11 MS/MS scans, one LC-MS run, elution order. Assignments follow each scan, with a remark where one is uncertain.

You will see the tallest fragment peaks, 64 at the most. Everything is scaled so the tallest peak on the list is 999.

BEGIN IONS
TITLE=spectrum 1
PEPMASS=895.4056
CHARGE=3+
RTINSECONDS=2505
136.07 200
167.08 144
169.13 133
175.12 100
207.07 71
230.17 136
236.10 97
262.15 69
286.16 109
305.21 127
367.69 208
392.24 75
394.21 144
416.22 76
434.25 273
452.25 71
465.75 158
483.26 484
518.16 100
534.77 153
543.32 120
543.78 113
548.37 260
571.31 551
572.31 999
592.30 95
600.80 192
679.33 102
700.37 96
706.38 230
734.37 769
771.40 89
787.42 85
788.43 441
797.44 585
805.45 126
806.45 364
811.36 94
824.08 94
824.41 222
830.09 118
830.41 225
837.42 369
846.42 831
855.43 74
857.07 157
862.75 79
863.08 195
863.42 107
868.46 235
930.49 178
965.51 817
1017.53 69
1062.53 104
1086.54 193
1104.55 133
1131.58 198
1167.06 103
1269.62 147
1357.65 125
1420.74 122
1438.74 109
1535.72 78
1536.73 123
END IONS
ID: [+304.2071]-EHYPVSS[+79.9663]PSSPS[+79.9663]PPAQPGGVSR
Estimated probability: 0.50
Other possibilities: [+304.2071]-EHYPVSSPSS[+79.9663]PS[+79.9663]PPAQPGGVSR 0.35; [+304.2071]-EHYPVSSPS[+79.9663]SPS[+79.9663]PPAQPGGVSR 0.10
Localization is not certain.
Fragment matches (first sequence):
- y1, 175.12
- y2, 262.15
- y6, 572.31
- y7, 700.37
- y8, 771.40
- y9, 868.46
- y10, 965.51
- y10++, 483.26
- b1, 434.25
- b2, 571.31
- b2++, 286.16
- b3, 734.37
- b3++, 367.69
- b4++, 416.22
- b5, 930.49
- b5++, 465.75
- b6, 1017.53
- y12-H3PO4, 1131.58
- b7-H3PO4, 1086.54
- b7-H3PO4++, 543.78
- b10-H3PO4, 1357.65
- b10-H3PO4++, 679.33
- b12-H3PO4++, 811.36
- a2, 543.32
- a3, 706.38
- parent-H3PO4+++, 862.75
- PPAQ internal, 394.21
- imm Y, 136.07
- cleaved tag, 305.21
- parent-H3PO4+++ isotope, 863.08

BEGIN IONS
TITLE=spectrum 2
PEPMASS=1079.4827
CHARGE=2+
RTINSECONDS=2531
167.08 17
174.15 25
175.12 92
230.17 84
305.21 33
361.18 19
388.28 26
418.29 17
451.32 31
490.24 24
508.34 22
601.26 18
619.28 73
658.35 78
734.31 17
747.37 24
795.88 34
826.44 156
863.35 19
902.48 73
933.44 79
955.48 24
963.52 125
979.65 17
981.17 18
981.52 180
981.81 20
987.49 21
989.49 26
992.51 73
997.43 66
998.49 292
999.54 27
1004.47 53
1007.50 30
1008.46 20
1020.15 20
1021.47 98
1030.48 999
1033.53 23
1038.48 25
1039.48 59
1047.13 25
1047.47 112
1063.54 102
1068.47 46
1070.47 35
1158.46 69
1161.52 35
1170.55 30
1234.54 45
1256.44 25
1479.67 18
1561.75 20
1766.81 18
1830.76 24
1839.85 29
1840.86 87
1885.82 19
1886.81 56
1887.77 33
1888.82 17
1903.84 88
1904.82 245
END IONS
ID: [+304.2071]-M[+15.9949]ETEADAPS[+79.9663]PAPSLGER
Estimated probability: 0.90
Calculated mass: 2156.9622 Da; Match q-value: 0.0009; Species: Homo sapiens
Fragment matches:
- y1, 175.12
- y3, 361.18
- y6, 658.35
- y8, 826.44
- y11, 1161.52
- b6, 997.43
- b7, 1068.47
- y10-H3PO4, 992.51
- y11-H3PO4, 1063.54
- b4-CH4SO, 747.37
- b6-CH4SO, 933.44
- b7-CH4SO, 1004.47
- b9-H3PO4, 1234.54
- parent-CH4SO++, 1047.47
- parent-H2O++, 1070.47
- cleaved tag, 305.21

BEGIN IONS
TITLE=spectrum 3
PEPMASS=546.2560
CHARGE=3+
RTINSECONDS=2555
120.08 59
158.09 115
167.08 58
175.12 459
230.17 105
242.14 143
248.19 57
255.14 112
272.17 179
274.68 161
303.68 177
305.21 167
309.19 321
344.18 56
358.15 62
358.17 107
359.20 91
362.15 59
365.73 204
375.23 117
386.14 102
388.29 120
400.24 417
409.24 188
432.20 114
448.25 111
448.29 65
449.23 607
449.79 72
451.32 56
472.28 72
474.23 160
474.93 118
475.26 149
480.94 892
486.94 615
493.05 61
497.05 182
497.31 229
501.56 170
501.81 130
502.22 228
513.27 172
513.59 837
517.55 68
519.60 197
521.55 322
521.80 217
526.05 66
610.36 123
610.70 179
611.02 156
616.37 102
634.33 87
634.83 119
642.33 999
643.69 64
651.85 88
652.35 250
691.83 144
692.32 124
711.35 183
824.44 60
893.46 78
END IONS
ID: [+304.2071]-SRS[+79.9663]LS[+79.9663]PIC[+57.0215]PR
Estimated probability: 0.90
Other possibilities: [+304.2071]-S[+79.9663]RSLS[+79.9663]PIC[+57.0215]PR 0.10
Localization is not certain.
Calculated mass: 1635.7530 Da; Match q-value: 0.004
Fragment matches (first sequence):
- y1, 175.12
- y2, 272.17
- y3, 432.20
- y5, 642.33
- b2++, 274.68
- b3++, 358.17
- y1-NH3, 158.09
- y2-NH3, 255.14
- y6-H3PO4, 711.35
- y7-H3PO4, 824.44
- b3-H3PO4++, 309.19
- b4-H3PO4++, 365.73
- b5-H3PO4++, 449.23
- parent-H3PO4+++, 513.59
- cleaved tag, 305.21

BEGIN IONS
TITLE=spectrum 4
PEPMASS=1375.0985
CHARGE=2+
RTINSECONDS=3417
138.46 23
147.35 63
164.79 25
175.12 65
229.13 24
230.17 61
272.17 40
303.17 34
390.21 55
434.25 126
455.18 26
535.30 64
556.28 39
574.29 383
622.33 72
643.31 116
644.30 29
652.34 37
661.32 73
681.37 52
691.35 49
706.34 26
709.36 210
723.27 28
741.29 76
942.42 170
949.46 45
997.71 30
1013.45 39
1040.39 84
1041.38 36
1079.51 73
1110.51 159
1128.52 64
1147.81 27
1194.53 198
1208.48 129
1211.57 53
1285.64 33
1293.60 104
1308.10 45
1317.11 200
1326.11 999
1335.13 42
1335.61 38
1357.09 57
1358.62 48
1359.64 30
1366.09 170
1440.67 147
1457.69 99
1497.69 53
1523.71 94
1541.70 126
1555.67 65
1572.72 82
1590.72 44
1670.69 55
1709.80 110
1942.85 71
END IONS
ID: [+304.2071]-ETSSPGTDDVFTPAPSDS[+79.9663]PSSQR
Estimated probability: 0.98
Calculated mass: 2748.2088 Da; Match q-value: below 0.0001; Species: Homo sapiens
Fragment matches:
- y1, 175.12
- y2, 303.17
- y3, 390.21
- y5, 574.29
- y6, 741.29
- y9, 1040.39
- y11, 1208.48
- y14, 1555.67
- y15, 1670.69
- b1, 434.25
- b2, 535.30
- b3, 622.33
- b4, 709.36
- b8, 1079.51
- b9, 1194.53
- b10, 1293.60
- b11, 1440.67
- b12, 1541.70
- b14, 1709.80
- y5-H2O, 556.28
- y6-H3PO4, 643.31
- y6-H2O, 723.27
- y9-H3PO4, 942.42
- y10-H3PO4, 1013.45
- y11-H3PO4, 1110.51
- y13-H3PO4, 1358.62
- y14-H3PO4, 1457.69
- y15-H3PO4, 1572.72
- y19-H3PO4, 1942.85
- b4-H2O, 691.35
- b12-H2O, 1523.71
- a4, 681.37
- parent-H3PO4++, 1326.11
- parent-H2O++, 1366.09

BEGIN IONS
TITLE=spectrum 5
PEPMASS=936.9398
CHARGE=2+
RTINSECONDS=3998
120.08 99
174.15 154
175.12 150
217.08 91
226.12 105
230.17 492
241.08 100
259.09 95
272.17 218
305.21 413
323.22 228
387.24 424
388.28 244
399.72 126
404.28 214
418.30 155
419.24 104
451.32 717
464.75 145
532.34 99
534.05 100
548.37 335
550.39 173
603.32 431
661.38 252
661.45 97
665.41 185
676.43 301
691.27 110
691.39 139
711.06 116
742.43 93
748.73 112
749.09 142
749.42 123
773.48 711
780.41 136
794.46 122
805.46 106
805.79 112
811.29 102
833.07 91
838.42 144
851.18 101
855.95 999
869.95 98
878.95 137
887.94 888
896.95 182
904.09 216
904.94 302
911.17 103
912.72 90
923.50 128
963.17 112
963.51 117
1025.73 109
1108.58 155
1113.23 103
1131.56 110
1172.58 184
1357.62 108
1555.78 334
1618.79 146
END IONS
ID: [+304.2071]-LSGEM[+15.9949]PPAS[+79.9663]PSFPR
Estimated probability: 0.99
Calculated mass: 1871.8813 Da; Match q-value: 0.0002
Fragment matches:
- y1, 175.12
- y2, 272.17
- y3, 419.24
- y5, 603.32
- b1, 418.30
- b4, 691.39
- b5, 838.42
- y13-H3PO4, 1357.62
- b9-H3PO4, 1172.58
- parent-H3PO4++, 887.94
- parent-CH4SO++, 904.94
- imm F, 120.08
- cleaved tag, 305.21

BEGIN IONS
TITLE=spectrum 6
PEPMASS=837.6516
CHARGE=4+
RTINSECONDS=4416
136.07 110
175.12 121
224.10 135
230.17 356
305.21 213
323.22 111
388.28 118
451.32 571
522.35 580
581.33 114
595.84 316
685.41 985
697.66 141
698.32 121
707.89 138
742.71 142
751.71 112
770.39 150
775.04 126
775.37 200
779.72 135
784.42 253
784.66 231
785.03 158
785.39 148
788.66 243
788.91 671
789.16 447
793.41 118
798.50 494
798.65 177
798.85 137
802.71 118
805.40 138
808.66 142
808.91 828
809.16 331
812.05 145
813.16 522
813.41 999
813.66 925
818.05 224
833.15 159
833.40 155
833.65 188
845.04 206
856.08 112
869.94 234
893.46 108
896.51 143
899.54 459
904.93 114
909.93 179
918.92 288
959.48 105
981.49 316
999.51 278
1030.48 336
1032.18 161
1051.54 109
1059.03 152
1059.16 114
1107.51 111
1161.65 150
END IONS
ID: [+304.2071]-TS[+79.9663]SESIYSRPGSSIPGS[+79.9663]PGHTIYAK[+304.2071]
Estimated probability: 0.35
Other possibilities: [+304.2071]-TSS[+79.9663]ESIYSRPGSSIPGS[+79.9663]PGHTIYAK[+304.2071] 0.25; [+304.2071]-T[+79.9663]SSESIYSRPGSSIPGS[+79.9663]PGHTIYAK[+304.2071] 0.10; [+304.2071]-TSSES[+79.9663]IYSRPGSSIPGS[+79.9663]PGHTIYAK[+304.2071] 0.05
Localization is not certain.
Fragment matches (first sequence):
- y1, 451.32
- y2, 522.35
- y3, 685.41
- y4, 798.50
- y5, 899.54
- y8++, 595.84
- b9++, 698.32
- b14++, 918.92
- b14-H3PO4++, 869.94
- b14-H2O++, 909.93
- b17-H3PO4++, 1030.48
- b19-H3PO4++, 1107.51
- parent-H3PO4++++, 813.16
- parent-H2O++++, 833.15
- parent-NH3++++, 833.40
- imm Y, 136.07
- cleaved tag, 305.21
- parent-H3PO4++++ isotope, 813.41
- parent-H3PO4++++ 2nd isotope, 813.66
- parent-NH3++++ isotope, 833.65

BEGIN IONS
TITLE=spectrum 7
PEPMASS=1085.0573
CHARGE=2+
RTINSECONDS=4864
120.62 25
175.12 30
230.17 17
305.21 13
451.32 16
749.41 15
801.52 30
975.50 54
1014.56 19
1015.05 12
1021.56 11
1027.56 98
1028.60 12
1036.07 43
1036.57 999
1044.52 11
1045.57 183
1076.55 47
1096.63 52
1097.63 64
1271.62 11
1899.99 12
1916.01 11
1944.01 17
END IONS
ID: [+304.2071]-LGGLRPES[+79.9663]PESLTSVSR
Estimated probability: 0.90
Calculated mass: 2168.1163 Da; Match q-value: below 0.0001; Species: Homo sapiens
Fragment matches:
- y1, 175.12
- y7, 749.41
- y9, 975.50
- b5, 801.52
- y10-H3PO4, 1044.52
- b8-H3PO4, 1096.63
- parent-H3PO4++, 1036.07
- parent-NH3++, 1076.55
- b8-H3PO4 isotope, 1097.63

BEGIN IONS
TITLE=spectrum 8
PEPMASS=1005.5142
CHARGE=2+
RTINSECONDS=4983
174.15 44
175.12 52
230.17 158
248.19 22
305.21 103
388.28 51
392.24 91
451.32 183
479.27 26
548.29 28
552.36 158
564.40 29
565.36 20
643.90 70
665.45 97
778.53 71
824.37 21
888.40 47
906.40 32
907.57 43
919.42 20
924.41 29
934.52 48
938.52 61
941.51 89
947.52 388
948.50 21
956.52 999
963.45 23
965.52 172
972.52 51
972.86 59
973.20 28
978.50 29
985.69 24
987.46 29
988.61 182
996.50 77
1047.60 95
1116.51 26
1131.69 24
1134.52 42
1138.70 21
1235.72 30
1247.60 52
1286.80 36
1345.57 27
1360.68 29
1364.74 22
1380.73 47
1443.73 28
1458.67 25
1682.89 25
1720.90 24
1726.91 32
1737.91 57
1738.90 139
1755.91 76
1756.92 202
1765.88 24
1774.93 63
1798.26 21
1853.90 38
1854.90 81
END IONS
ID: [+304.2071]-SSS[+79.9663]ENDVELLTK[+304.2071]
Estimated probability: 0.95
Calculated mass: 2009.0215 Da; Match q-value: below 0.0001
Fragment matches:
- y1, 451.32
- y2, 552.36
- y3, 665.45
- y4, 778.53
- y5, 907.57
- y8, 1235.72
- y9, 1364.74
- b1, 392.24
- b2, 479.27
- b9, 1345.57
- b10, 1458.67
- y6-H2O, 988.61
- b3-H3PO4, 548.29
- b6-H3PO4, 906.40
- b8-H3PO4, 1134.52
- b9-H3PO4, 1247.60
- b10-H3PO4, 1360.68
- parent-H3PO4++, 956.52
- parent-H2O++, 996.50
- cleaved tag, 305.21

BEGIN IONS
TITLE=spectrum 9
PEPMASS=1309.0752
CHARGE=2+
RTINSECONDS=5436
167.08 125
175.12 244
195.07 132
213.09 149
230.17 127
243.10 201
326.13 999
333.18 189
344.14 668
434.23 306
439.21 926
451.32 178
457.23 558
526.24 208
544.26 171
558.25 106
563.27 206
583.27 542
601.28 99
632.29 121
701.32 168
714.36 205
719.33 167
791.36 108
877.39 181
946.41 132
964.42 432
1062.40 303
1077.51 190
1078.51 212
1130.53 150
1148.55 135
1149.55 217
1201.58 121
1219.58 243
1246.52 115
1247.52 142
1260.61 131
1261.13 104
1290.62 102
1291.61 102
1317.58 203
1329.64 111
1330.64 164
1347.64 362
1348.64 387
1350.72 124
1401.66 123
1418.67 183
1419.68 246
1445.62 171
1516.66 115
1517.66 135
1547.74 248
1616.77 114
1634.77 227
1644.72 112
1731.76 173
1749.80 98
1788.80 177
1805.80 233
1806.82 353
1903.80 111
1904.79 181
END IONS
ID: [+42.0106]-AETLSGLGDSGAAGAAALSSASS[+79.9663]ETGTR
Estimated probability: 0.90
Other possibilities: [+42.0106]-AETLSGLGDSGAAGAAALSSAS[+79.9663]SETGTR 0.10
Localization is not certain.
Calculated mass: 2616.1552 Da; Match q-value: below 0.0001; Species: Homo sapiens
Fragment matches (first sequence):
- y1, 175.12
- y3, 333.18
- y4, 434.23
- y5, 563.27
- y10, 1062.40
- y12, 1246.52
- y13, 1317.58
- y15, 1445.62
- y16, 1516.66
- y18, 1644.72
- y19, 1731.76
- y21, 1903.80
- b2, 243.10
- b3, 344.14
- b4, 457.23
- b5, 544.26
- b6, 601.28
- b7, 714.36
- y6-H3PO4, 632.29
- y7-H3PO4, 719.33
- y9-H3PO4, 877.39
- y10-H3PO4, 964.42
- y11-H3PO4, 1077.51
- y12-H3PO4, 1148.55
- y13-H3PO4, 1219.58
- y14-H3PO4, 1290.62
- y15-H3PO4, 1347.64
- y16-H3PO4, 1418.67
- y21-H3PO4, 1805.80
- b3-H2O, 326.13
- b4-H2O, 439.21
- b5-H2O, 526.24
- b6-H2O, 583.27
- y11-H3PO4 isotope, 1078.51
- y12 isotope, 1247.52
- y15-H3PO4 isotope, 1348.64
- y16-H3PO4 isotope, 1419.68
- y16 isotope, 1517.66

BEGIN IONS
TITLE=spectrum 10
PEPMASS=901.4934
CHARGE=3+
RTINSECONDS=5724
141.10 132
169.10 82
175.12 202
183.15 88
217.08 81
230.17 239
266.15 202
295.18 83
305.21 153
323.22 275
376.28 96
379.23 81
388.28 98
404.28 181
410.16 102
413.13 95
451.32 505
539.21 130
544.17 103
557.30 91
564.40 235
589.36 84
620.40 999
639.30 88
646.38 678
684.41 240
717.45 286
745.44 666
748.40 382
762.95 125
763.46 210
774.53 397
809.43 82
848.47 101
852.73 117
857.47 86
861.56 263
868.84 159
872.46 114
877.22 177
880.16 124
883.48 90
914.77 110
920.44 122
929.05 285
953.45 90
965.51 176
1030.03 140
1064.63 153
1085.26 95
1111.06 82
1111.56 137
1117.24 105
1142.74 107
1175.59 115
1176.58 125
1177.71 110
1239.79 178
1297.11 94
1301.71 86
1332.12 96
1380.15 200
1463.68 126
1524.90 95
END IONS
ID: [+304.2071]-RM[+15.9949]AS[+79.9663]PPAPSPAPPAISPIIK[+304.2071]
Estimated probability: 0.50
Other possibilities: [+304.2071]-RM[+15.9949]ASPPAPS[+79.9663]PAPPAISPIIK[+304.2071] 0.40
Localization is not certain.
Fragment matches (first sequence):
- y1, 451.32
- y2, 564.40
- y4, 774.53
- y5, 861.56
- y8, 1142.74
- y9, 1239.79
- y9++, 620.40
- y16++, 929.05
- b11, 1463.68
- b4-H3PO4, 748.40
- b9-H2O++, 639.30
- b15-H3PO4++, 872.46
- parent-H3PO4+++, 868.84
- parent-CH4SO+++, 880.16
- PPA internal, 266.15
- PPAI internal, 379.23
- cleaved tag, 305.21

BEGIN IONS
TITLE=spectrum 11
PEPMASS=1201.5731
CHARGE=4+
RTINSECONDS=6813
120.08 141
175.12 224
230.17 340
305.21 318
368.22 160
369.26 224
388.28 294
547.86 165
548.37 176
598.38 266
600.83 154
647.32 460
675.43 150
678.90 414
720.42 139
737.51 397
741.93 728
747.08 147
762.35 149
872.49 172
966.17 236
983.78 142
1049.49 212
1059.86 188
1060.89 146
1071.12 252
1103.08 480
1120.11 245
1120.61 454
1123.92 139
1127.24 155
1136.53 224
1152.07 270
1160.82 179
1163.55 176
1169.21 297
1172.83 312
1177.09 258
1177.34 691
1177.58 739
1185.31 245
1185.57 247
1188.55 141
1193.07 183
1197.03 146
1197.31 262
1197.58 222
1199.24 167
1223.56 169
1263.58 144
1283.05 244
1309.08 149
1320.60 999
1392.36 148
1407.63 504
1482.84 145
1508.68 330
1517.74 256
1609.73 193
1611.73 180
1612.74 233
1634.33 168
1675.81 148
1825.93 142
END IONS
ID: [+304.2071]-K[+304.2071]PLFFDGS[+79.9663]PEK[+304.2071]PPEDDSDSLTTSPSSSSLDTWGAGR
Estimated probability: 0.90
Calculated mass: 4802.3422 Da; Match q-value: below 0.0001; Species: Homo sapiens
Fragment matches:
- y1, 175.12
- y6, 647.32
- y7, 762.35
- y10, 1049.49
- y11, 1136.53
- y12, 1223.56
- y13, 1320.60
- y14, 1407.63
- y15, 1508.68
- y16, 1609.73
- y25++, 1283.05
- b1, 737.51
- b1++, 369.26
- b4++, 547.86
- b6++, 678.90
- b11++, 1120.11
- b11+++, 747.08
- b8-H3PO4, 1482.84
- b8-H3PO4++, 741.93
- b11-H3PO4++, 1071.12
- parent-H3PO4++++, 1177.09
- imm F, 120.08
- cleaved tag, 305.21
- b11++ isotope, 1120.61
- parent-H3PO4++++ isotope, 1177.34

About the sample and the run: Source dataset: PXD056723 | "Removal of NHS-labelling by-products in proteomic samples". Organisms in this study: Homo sapiens and Bos taurus. The study develops a post-labelling treatment to reverse over-labelling of serine, threonine and tyrosine residues by NHS-ester isobaric (TMT) reagents, aiming to improve identification and quantitation. A BSA/casein digest was treated with methanol, ammonium hydroxide, hydroxylamine or methylamine, and TMTpro-labelled Expi293 human cell peptides were quenched with Tris, hydroxylamine or methylamine, then pooled and phospho-enriched to test compatibility with phosphopeptides. Sample conditions: strain: Expi293; material: cell line tryptic peptides; treatment: pooled quench conditions; extract: phosphopeptide enriched (Zr IMAC); pooled channels: Tris, hydroxylamine, methylamine quench. The digestion used trypsin. The spectra come from Orbitrap Ascend, and fragmentation was by HCD.